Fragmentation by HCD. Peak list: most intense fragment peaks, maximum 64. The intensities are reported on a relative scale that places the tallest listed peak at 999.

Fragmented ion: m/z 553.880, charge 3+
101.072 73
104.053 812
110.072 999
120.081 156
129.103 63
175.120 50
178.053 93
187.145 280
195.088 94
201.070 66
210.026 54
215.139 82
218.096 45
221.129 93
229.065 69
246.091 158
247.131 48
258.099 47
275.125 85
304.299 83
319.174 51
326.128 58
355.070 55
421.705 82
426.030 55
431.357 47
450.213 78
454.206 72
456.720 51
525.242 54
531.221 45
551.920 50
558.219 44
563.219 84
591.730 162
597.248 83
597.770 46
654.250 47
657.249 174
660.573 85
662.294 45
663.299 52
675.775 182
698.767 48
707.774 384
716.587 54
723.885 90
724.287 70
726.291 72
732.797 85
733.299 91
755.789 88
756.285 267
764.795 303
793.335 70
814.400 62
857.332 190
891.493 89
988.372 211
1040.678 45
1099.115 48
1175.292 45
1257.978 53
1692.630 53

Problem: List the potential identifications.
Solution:
#1 MNTMGHMMEM[+15.9949]MGSR (95%)

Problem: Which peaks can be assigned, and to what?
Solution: 104.053 imm M, 110.072 imm H, 175.120 y1, 195.088 GH internal, 218.096 a2, 229.065 b2-NH3, 246.091 b2, 319.174 y3, 326.128 MGH internal, 450.213 y4, 531.221 y9-CH4SO^2+, 563.219 y9^2+, 591.730 y10^2+, 597.248 y5, 654.250 b6-H2O, 657.249 y11^2+, 662.294 y6-CH4SO, 675.775 y12-CH4SO^2+, 698.767 y12-H2O^2+, 707.774 y12^2+, 726.291 y6, 732.797 y13-CH4SO^2+, 733.299 y13-CH4SO^2+ iso1, 755.789 y13-H2O^2+, 756.285 y13-NH3^2+, 764.795 y13^2+, 793.335 y7-CH4SO, 857.332 y7, 988.372 y8

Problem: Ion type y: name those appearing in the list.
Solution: y1, y3, y4, y5, y6, y7, y8, y9, y10, y11, y12 and y13.

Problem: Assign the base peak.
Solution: Ion: imm H. m/z: 110.072. Corresponds to the immonium ion of histidine.

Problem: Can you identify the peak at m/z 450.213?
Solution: The ion y4 gives the peak at m/z 450.213; it corresponds to the last 4 residues (MGSR), charge 1+.